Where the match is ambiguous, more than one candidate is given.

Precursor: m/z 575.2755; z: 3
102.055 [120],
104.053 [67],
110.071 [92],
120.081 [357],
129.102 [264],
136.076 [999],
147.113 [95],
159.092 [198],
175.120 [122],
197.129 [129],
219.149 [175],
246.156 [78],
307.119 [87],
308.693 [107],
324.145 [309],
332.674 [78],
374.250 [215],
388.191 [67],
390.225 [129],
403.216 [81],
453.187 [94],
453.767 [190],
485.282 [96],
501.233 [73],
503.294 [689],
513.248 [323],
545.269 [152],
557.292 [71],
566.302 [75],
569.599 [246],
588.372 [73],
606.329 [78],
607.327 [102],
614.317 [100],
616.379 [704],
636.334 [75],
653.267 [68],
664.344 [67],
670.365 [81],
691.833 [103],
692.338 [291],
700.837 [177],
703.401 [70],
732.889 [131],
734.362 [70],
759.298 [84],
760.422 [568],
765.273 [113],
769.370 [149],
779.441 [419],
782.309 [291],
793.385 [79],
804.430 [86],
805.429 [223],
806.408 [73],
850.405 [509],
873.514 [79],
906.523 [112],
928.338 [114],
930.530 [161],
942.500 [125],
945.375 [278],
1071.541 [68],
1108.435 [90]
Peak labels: y1 +R at 175.120, y2 +A at 246.156, y3 +K at 374.250, y4 +E at 503.294, y5 +I at 616.379, y5^2+ at 308.693, y6 +Y at 779.441, y6^2+ at 390.225, y7 +Y at 942.500, y8 +E at 1071.541, y11^2+ +EAE at 700.837, y12^2+ +H at 769.370, y12^3+ at 513.248, b2 +WH at 324.145, b3 +E at 453.187, b5 +AE at 653.267, b6 +E at 782.309, b7 +Y at 945.375, b8 +Y at 1108.435, y4-18 at 485.282, y11-18^2+ at 691.833, prec-17^3+ at 569.599, immonium E at 102.055, immonium H at 110.071, immonium Y at 136.076, immonium W at 159.092
Candidate sequences: {"WHEAEEYYIEKAR": "near certain, 99%"}
Elemental formula: C79H110N20O24 | Theoretical neutral mass: 1722.8002 Da | Share of listed intensity explained: 54% | Bonds covered: 11 of 12 | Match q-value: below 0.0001 | Order not shown by the fragments: A4-E5
Looks chimeric with: SRVDSFTGIGDEKALK, charge 3, m/z 574.97; its peaks: y1 at 147.113, b5 at 545.269, y5 at 588.372, b6 at 692.338, y6 at 703.401, y7 at 760.422, b7 at 793.385, b8 at 850.405, y9 at 930.530

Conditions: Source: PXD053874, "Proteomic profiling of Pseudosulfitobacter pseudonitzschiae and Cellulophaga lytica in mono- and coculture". Species listed for the study: Cellulophaga lytica and Pseudosulfitobacter pseudonitzschiae. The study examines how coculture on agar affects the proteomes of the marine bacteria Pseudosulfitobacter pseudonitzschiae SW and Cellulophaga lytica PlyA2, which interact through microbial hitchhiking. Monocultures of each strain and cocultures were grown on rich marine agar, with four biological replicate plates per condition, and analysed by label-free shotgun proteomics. Recorded for this sample: material: cells from agar colonies; medium: RMAR agar (1.2% agar). Protein cleavage by trypsin. MS/MS on Orbitrap Exploris 480, fragmentation by HCD.